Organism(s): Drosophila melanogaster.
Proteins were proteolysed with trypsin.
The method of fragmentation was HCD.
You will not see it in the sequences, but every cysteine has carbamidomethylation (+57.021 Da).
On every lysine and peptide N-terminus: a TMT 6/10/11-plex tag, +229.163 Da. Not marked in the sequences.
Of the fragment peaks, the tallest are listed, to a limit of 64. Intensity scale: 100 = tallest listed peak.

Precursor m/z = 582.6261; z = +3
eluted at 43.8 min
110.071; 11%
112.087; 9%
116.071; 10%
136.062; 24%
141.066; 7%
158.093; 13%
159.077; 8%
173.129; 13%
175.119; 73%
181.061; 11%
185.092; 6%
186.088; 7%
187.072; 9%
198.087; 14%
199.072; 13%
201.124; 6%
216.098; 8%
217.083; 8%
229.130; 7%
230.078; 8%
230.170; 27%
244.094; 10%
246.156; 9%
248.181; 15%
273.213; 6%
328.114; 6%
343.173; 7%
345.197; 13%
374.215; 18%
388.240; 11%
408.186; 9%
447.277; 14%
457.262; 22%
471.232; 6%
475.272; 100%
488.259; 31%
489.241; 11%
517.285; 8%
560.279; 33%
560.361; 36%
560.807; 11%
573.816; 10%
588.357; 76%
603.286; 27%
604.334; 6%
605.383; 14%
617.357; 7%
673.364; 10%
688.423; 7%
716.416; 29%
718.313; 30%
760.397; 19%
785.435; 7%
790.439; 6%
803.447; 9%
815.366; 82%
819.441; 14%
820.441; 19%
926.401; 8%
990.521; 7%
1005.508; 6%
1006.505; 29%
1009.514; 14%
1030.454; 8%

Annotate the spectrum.
175.119 [y(1)], 246.156 [y(2)], 488.259 [y(4)], 603.286 [y(5)], 718.313 [y(6)], 815.366 [y(7)], 408.186 [y(7)²⁺], 1030.454 [y(9)], 388.240 [b(2)], 475.272 [b(3)], 588.357 [b(4)], 716.416 [b(5)], 803.447 [b(6)], 158.093 [y(1)-NH3], 229.130 [y(2)-NH3], 343.173 [y(3)-NH3], 471.232 [y(4)-NH3], 926.401 [y(8)-NH3], 457.262 [b(3)-H2O], 785.435 [b(6)-H2O], 447.277 [a(3)], 560.361 [a(4)], 688.423 [a(5)], 173.129 [internal-SL-CO], 186.088 [internal-NA], 198.087 [internal-QS-H2O], 201.124 [internal-SL], 216.098 [internal-QS], 244.094 [internal-DQ], 328.114 [internal-PDD], 112.087 [immonium R-NH3], 230.170 [cleaved tag]

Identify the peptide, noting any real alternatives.
GTSLQSQPDDQNAR (firm)

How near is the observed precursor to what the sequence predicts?
Theoretical m/z = 582.6254, thus error = +1.2 ppm.

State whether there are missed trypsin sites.
No missed sites.

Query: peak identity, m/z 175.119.
Ion y(1) is the peak at m/z 175.119: the last residue (R), charge 1+.